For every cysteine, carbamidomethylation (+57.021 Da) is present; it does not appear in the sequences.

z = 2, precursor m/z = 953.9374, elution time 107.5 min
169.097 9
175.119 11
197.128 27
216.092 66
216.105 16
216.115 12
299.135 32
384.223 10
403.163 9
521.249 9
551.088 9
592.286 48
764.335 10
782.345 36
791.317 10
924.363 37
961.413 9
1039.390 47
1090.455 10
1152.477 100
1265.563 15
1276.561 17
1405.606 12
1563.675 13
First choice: LTEPSNILDCGN(deam)AGTGMR
Confidence: high, 99%
Alternative assignments: none close
PTMs: deamidation on N12 | Calculated monoisotopic mass: 1905.8561 Da | Intensity explained: 67% | Neutral mass: 1905.860 Da
Ion assignments: 1152.477 (y11); 592.286 (y6); 1039.390 (y10); 924.363 (y9); 782.345 (y15²⁺); 299.135 (int PSN); 197.128 (b2-H2O); 1265.563 (y12); 1563.675 (y15); 175.119 (y1); 764.335 (y8); 521.249 (y5)

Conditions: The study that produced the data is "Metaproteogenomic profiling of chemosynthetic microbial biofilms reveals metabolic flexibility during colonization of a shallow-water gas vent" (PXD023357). Recorded for this sample: organism: microbial mat metagenome (Epsilon- and Gammaproteobacteria); material: filamentous microbial biofilm; setting: shallow-water marine gas vent, about 3 m depth; extract: total protein, Laemmli buffer and urea, in-gel trypsin digest; method: label-free nanoLC-MS/MS, C18, Q Exactive HF, data-dependent acquisition. The protein sample was treated with trypsin for digestion.